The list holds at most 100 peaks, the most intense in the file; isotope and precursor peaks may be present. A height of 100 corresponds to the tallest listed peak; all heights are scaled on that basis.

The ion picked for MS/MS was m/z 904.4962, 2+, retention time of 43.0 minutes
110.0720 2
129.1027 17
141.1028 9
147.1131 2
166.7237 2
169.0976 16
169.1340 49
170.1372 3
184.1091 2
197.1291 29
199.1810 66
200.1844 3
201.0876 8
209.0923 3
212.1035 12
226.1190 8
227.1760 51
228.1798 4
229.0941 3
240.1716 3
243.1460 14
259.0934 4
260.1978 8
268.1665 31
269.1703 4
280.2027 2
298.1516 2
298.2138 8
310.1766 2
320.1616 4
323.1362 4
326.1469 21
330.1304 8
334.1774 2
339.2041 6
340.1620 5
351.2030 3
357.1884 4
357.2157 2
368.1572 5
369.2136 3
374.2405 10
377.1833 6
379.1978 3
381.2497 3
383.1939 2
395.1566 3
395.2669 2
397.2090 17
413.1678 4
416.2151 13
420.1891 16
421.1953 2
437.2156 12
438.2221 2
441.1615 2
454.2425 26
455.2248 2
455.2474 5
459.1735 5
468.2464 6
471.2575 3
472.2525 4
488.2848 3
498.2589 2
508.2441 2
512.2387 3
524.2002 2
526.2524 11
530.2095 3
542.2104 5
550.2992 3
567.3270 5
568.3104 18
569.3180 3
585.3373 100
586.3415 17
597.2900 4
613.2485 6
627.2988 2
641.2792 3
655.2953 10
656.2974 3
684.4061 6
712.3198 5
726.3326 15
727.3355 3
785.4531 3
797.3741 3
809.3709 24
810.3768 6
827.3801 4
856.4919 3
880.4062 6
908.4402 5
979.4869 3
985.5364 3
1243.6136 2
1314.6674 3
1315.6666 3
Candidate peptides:
- LIAPVAEEEATVPNNKI | high
Chemical formula: C80H134N20O27
Theoretical neutral mass: 1806.9727 Da
Share of listed intensity explained: 54%
From protein: L-lactate dehydrogenase B chain (LDHB, P07195)
Protein positions: 8-24
Taxon: Homo sapiens
Order taken from the database: K16-I17
Identified fragments: 199.1810: a2, 200.1844: a2 isotope, 227.1760: b2, 228.1798: b2 isotope, 260.1978: y2, 268.1665: internal APV, 269.1703: internal APV isotope, 280.2027: b3-H2O, 298.2138: b3, 326.1469: internal PNN, 330.1304: internal AEE, 339.2041: internal APVA, 357.1884: internal NNK, 357.2157: y3-NH3, 369.2136: internal ATVP, 374.2405: y3, 381.2497: internal IAPV, 395.2669: b4, 397.2090: internal PVAE, 454.2425: internal PNNK, 455.2474: internal PNNK isotope, 459.1735: internal AEEE, 471.2575: y4-NH3, 488.2848: y4, 526.2524: internal PVAEE, 568.3104: y5-NH3, 569.3180: y5-NH3 isotope, 585.3373: y5, 586.3415: y5 isotope, 655.2953: internal PVAEEE, 656.2974: internal PVAEEE isotope, 684.4061: y6, 785.4531: y7, 856.4919: y8, 985.5364: y9, 1243.6136: y11, 1314.6674: y12, 1315.6666: y12 isotope

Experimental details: The sample was taken from Homo sapiens. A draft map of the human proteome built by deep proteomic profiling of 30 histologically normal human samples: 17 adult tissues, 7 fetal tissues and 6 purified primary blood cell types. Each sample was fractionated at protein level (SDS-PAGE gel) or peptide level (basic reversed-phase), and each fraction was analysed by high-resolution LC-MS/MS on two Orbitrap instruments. Sample conditions: clinical group: histologically normal; time: adult; material: monocytes; extract: basic reversed-phase peptide fractionation; method: basic reversed-phase fractionation, LTQ Orbitrap Velos; fraction: 06. Peptide fragmentation: HCD.